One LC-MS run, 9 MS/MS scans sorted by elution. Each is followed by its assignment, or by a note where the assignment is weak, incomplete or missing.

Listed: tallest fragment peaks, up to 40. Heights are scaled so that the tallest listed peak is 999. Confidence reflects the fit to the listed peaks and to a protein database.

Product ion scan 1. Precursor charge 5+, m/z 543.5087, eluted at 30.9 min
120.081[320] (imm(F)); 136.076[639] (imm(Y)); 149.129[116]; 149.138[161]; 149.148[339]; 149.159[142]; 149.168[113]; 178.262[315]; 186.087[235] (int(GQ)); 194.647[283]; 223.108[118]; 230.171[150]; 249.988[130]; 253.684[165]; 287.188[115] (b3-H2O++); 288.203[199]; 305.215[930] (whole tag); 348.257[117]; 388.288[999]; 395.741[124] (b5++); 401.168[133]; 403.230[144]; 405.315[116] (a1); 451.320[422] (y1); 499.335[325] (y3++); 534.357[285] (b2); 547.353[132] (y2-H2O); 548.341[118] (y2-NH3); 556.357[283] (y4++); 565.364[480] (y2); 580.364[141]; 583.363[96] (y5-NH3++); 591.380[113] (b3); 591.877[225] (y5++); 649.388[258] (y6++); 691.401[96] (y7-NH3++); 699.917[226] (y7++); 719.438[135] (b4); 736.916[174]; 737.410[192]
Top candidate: K[TMTpro]TGQAAGFSYTDANK[TMTpro]NK[TMTpro]
Confidence: 95%
Measured neutral mass: 2712.507 Da

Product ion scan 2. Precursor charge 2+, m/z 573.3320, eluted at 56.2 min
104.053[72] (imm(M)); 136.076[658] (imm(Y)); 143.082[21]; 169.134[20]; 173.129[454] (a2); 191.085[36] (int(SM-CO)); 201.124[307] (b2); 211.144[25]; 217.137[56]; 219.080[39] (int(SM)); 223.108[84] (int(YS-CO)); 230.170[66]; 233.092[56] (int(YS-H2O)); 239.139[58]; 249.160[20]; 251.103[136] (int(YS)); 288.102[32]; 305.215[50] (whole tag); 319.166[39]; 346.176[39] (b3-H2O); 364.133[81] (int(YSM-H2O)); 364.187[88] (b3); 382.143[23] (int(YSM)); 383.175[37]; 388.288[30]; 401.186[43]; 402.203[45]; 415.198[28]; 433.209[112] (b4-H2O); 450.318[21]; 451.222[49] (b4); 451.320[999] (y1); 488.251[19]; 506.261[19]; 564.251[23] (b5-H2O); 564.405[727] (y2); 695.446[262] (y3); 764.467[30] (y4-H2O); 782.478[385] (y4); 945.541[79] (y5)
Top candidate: SLYSMIK[TMTpro]
Confidence: 98%
Measured neutral mass: 1144.649 Da

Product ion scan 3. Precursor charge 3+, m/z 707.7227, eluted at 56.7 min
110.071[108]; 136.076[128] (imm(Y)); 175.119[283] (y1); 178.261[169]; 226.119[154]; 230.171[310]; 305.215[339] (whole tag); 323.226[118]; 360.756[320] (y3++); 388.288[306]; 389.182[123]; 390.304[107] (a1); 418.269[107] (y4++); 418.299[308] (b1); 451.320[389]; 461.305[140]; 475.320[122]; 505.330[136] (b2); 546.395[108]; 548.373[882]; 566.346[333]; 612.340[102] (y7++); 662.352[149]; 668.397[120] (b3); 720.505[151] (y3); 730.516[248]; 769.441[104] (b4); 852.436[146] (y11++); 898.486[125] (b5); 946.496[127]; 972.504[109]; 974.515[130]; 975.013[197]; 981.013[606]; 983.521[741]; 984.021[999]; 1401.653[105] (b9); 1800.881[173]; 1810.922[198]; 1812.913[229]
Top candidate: [TMTpro]-LSYTQ[Deamidated]QMEDLK[TMTpro]R
Confidence: 99%
Measured neutral mass: 2120.146 Da

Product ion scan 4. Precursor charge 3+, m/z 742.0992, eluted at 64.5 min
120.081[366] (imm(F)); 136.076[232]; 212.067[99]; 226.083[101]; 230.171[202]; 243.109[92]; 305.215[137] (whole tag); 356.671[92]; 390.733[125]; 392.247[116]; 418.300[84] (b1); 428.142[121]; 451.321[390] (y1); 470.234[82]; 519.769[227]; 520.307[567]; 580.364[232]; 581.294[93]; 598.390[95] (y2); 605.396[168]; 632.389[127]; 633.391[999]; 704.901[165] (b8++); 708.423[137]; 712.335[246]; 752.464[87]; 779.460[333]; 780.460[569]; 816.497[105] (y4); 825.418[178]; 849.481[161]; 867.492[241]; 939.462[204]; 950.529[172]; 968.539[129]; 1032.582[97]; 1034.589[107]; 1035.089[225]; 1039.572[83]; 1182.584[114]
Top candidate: [TMTpro]-IAK[TMTpro]DEGAN[Deamidated]AFFK[TMTpro]
Confidence: 65%
Alternatives: anything else (prob. 35%)
Measured neutral mass: 2223.276 Da

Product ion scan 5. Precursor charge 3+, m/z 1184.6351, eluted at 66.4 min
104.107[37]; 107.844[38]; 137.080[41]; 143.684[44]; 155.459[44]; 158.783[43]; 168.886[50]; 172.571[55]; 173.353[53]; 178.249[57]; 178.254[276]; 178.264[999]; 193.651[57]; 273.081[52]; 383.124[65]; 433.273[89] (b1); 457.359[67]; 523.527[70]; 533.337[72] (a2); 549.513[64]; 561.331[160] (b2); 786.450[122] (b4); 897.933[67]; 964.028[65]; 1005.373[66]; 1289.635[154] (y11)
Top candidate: [TMTpro]-QQPQPFVQSM[Oxidation]LPQK[TMTpro]PHFGAVEETFR via the M+1 peak
Confidence: 50%
Alternatives: anything else (prob. 50%)
Measured neutral mass: 3550.883 Da (M+1 peak)

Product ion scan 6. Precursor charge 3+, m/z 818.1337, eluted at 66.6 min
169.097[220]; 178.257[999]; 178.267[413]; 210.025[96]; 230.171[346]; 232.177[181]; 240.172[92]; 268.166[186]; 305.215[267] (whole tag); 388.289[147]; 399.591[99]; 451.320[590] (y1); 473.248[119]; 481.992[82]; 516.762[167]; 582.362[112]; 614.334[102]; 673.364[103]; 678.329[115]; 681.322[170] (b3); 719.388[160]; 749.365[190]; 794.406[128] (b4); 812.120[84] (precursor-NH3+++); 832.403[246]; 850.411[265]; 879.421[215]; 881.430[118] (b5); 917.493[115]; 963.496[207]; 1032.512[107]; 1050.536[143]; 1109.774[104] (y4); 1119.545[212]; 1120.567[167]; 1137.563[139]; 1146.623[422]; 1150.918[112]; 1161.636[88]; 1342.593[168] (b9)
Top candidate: [TMTpro]-SC[Carbamidomethyl]ELSC[Carbamidomethyl]SVDLLK[TMTpro]K[TMTpro] via the M+1 peak
Confidence: 80%
Alternatives: anything else (prob. 20%)
Measured neutral mass: 2451.379 Da (M+1 peak)

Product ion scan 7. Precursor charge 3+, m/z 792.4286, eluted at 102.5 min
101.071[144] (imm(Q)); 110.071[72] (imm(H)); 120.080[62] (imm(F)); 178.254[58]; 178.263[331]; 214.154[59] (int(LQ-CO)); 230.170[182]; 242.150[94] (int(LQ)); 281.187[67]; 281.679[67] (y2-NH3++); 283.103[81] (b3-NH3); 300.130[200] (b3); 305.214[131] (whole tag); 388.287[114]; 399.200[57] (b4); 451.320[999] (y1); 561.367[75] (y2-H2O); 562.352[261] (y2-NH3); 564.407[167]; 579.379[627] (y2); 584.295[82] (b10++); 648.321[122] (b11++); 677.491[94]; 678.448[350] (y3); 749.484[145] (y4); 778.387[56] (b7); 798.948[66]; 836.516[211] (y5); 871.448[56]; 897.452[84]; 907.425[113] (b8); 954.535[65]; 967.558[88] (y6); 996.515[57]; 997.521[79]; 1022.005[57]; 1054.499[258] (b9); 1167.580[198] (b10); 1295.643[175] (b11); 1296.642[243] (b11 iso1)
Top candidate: NGQVELHEFLQLMSAVQK[TMTpro]
Confidence: 99%
Measured neutral mass: 2374.264 Da

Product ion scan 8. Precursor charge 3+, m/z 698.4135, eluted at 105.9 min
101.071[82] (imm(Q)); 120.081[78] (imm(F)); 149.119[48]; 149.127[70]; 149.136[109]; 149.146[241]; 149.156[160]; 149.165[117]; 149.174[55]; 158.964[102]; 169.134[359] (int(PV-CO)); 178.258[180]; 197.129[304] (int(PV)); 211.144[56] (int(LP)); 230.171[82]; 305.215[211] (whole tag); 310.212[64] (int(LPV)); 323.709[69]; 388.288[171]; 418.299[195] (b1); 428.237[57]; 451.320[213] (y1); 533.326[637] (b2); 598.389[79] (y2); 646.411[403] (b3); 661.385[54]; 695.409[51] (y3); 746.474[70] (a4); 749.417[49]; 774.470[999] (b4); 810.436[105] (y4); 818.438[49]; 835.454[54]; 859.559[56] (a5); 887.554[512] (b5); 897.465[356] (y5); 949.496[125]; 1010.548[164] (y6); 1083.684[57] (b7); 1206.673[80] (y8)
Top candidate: [TMTpro]-LDIQLPVISDD[Dehydrated]FK[TMTpro]
Confidence: 80%
Alternatives: [TMTpro]-LDIQLPVISD[Dehydrated]DFK[TMTpro] (prob. 10%)
The peaks do not settle the modification site.
Measured neutral mass: 2092.219 Da

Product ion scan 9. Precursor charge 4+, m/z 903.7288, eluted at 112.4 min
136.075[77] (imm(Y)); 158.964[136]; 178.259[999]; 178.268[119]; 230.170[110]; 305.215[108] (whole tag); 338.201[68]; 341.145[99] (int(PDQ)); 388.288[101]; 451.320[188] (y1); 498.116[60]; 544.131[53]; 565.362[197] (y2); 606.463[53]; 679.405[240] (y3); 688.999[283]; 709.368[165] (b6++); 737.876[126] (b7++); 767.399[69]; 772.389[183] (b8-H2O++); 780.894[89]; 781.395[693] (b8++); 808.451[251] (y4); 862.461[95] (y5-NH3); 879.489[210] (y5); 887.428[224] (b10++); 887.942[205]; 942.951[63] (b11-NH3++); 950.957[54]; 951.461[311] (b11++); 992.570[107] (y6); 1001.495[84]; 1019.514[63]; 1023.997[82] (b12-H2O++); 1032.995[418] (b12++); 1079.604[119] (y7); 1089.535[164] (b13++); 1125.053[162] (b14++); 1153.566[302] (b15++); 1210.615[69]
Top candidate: [TMTpro]-C[Carbamidomethyl]DEFEK[TMTpro]GSPDQYLAGLLSLAENNK[TMTpro] via the M+1 peak
Confidence: 99%
Measured neutral mass: 3610.886 Da (M+1 peak)

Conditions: This sample is of Mus musculus origin. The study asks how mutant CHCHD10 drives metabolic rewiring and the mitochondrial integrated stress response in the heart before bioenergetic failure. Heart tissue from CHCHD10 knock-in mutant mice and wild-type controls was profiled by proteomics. Sample conditions: material: heart. The protein sample was treated with trypsin for digestion. Mass spectrometer: Orbitrap Fusion Lumos. Fragmentation method: HCD.